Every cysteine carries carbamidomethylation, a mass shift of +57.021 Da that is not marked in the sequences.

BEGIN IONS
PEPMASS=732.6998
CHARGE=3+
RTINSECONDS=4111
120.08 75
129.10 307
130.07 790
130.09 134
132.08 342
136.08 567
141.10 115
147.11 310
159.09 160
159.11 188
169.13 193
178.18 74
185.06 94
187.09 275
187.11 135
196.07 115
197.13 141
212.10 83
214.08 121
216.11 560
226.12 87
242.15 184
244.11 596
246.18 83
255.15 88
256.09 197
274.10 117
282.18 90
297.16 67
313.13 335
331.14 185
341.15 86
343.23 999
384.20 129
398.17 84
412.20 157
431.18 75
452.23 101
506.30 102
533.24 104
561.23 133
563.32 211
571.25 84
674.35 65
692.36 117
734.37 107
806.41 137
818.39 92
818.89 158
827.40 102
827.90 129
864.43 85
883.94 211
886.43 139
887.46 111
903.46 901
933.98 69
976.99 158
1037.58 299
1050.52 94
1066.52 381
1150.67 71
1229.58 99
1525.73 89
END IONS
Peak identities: y1-H2O = 129.10; y1-NH3 = 130.09; imm Y = 136.08; y1 = 147.11; imm W = 159.09; int SV-CO = 159.11; int PV-CO = 169.13; int SV = 187.11; int PV = 197.13; int PN = 212.10; a2 = 216.11; int D[-18.0106]K = 226.12; int LQ = 242.15; b2 = 244.11; y2 = 246.18; int AD[-18.0106]K = 297.16; b3-H2O = 313.13; b3 = 331.14; int PNE = 341.15; y3 = 343.23; int PNEG = 398.17; b4-H2O = 412.20; y8++ = 452.23; y4 = 506.30; int PNEGY = 561.23; y5 = 563.32; y6-H2O = 674.35; y6 = 692.36; y7 = 806.41; y14-H2O++ = 818.39; y14-NH3++ = 818.89; y14++ = 827.40; y14++ iso1 = 827.90; y15++ = 883.94; y8-NH3 = 886.43; y8 = 903.46; y17++ = 976.99; y9 = 1066.52; y10 = 1229.58; y13 = 1525.73
Best hit: GWSVLQAD[-18.0106]KYYPNEGYPVK (highly likely, 85%) or other (less likely, 15%)
PTMs: dehydration on D8 | Calculated monoisotopic mass: 2195.0688 Da | Bonds covered: 15 of 18 | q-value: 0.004 | Observed mass: 2195.078 Da

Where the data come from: Protease for the digest: trypsin. Acquired on Orbitrap Fusion Lumos with HCD.